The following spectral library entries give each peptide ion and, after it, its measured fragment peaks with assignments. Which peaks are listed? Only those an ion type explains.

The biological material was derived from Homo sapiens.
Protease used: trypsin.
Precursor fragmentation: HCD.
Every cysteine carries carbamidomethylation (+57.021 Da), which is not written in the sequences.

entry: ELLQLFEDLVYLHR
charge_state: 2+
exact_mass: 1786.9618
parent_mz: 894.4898
m_z: [110.072, 120.081, 136.076, 175.119, 215.139, 225.123, 233.165, 242.150, 243.133, 261.159, 277.118, 312.178, 338.207, 355.234, 356.219, 425.264, 466.265, 484.277, 579.348, 588.327, 687.393, 800.479, 915.504, 1026.539, 1044.547, 1191.618, 1304.704]
h: [17, 41, 21, 85, 100, 44, 15, 71, 80, 14, 15, 32, 41, 25, 17, 31, 14, 15, 15, 67, 43, 61, 48, 8, 68, 92, 48]
ann: ["imm. H", "imm. F", "imm. Y", "y1", "a2", "b2-H2O", "internal LF-CO", "internal LQ", "b2", "internal LF", "internal FE", "y2", "b3-H2O", "internal LLQ", "b3", "y3", "b4-H2O", "b4", "b5-H2O", "y4", "y5", "y6", "y7", "y8-H2O", "y8", "y9", "y10"]
Estimated confidence: 99%

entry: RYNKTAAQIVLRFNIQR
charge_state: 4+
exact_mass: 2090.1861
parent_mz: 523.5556
m_z: [145.098, 173.093, 175.119, 200.104, 273.146, 323.178, 332.183, 358.696, 367.700, 434.215, 473.783, 519.053, 519.302, 519.551, 562.311, 579.861, 635.375, 643.890, 677.371, 679.408, 706.407, 714.926, 715.428, 765.453]
h: [10, 11, 22, 8, 21, 20, 23, 12, 12, 18, 18, 18, 43, 45, 63, 97, 21, 91, 10, 97, 11, 96, 100, 30]
ann: ["internal TA-CO", "internal TA", "y1", "internal AQ", "b4-NH3²⁺", "b5-H2O²⁺", "b5²⁺", "b6-H2O²⁺", "b6²⁺", "b3", "y7²⁺", "precursor-H2O⁴⁺", "precursor-NH3⁴⁺", "precursor-NH3⁴⁺ M+1", "b4", "y9²⁺", "y10-NH3²⁺", "y10²⁺", "y5", "y11²⁺", "y12-NH3²⁺", "y12²⁺", "y12²⁺ M+1", "y13²⁺"]
Estimated confidence: 99%